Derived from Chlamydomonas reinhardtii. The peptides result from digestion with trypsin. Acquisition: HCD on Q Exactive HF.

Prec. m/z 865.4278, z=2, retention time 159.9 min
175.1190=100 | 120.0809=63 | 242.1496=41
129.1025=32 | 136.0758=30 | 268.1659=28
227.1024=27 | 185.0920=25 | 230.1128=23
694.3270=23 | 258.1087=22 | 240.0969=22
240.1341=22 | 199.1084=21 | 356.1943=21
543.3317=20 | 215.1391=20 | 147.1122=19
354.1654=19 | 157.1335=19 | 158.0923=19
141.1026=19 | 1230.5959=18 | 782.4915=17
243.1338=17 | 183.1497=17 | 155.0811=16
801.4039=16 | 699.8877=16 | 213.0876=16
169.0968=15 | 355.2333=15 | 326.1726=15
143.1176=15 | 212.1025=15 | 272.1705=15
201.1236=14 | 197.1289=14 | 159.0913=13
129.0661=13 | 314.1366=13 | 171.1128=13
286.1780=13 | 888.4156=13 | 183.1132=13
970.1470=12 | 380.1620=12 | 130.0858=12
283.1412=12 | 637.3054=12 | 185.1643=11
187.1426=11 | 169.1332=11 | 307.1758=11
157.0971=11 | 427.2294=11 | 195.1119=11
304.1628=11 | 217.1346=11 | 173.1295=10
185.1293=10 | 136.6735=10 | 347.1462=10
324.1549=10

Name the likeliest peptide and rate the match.
QELETQLGHGWFER (99%)

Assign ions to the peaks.
- imm(F), 120.0809
- y1-17, 158.0923
- imm(W), 159.0913
- y1, 175.1190
- a2, 230.1128
- b2-18, 240.0969
- b2, 258.1087
- y2, 304.1628
- b3-17, 354.1654
- y4, 637.3054
- y5, 694.3270
- y13^2+, 801.4039
- y7, 888.4156
- y10, 1230.5959

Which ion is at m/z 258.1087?
m/z 258.1087, ion b2, the first 2 residues (QE), charge 1+.

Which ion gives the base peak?
The ion y1 gives the peak at m/z 175.1190; it corresponds to the last residue (R), charge 1+.

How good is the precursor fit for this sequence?
Referenced to the computed m/z of 865.4183, the error is +11.0 ppm.

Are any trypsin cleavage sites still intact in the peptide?
None.